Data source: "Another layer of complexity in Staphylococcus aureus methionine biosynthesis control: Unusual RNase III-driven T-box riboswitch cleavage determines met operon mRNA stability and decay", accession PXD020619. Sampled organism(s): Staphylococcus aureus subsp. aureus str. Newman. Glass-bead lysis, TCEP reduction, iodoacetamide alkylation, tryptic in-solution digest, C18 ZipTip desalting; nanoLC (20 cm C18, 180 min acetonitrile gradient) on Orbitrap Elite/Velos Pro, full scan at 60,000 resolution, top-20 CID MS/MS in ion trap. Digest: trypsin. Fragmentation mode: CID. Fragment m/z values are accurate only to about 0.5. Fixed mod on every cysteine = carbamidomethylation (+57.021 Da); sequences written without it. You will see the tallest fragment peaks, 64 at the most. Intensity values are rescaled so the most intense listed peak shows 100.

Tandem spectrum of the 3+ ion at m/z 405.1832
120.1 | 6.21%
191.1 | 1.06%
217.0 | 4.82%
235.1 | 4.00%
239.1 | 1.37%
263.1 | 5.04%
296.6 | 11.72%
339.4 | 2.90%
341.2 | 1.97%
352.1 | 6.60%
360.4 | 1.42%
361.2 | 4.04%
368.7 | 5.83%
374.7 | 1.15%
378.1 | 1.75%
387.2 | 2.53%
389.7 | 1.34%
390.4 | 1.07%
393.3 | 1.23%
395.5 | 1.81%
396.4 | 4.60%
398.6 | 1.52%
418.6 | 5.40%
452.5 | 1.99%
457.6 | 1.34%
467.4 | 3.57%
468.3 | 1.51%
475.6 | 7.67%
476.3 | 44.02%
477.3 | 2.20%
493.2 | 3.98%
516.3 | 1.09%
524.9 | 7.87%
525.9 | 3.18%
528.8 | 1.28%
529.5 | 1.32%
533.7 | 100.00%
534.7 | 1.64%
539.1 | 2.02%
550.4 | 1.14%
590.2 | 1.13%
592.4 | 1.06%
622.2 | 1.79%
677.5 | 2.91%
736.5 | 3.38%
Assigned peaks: y4²⁺ 296.6, y5²⁺ +E 361.2, y6²⁺ +D 418.6, y7²⁺ +D 476.3, y8²⁺ +D 533.7, b2 +FD 263.1, b4 +DD 493.2, a2 235.1
Suggested sequence: FDDDEDK(+8)WK(+8)
Match confidence: high
Formula: C41[13C]12H72N8[15N]4O20
Calculated mass: 1212.5270 Da
Precursor mass error: +0.6 ppm
Share of listed intensity explained: 65%
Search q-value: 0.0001
Source protein: Putative phosphoesterase NWMN_0885 (NWMN_0885, A6QFM5)
Observed mass: 1212.528 Da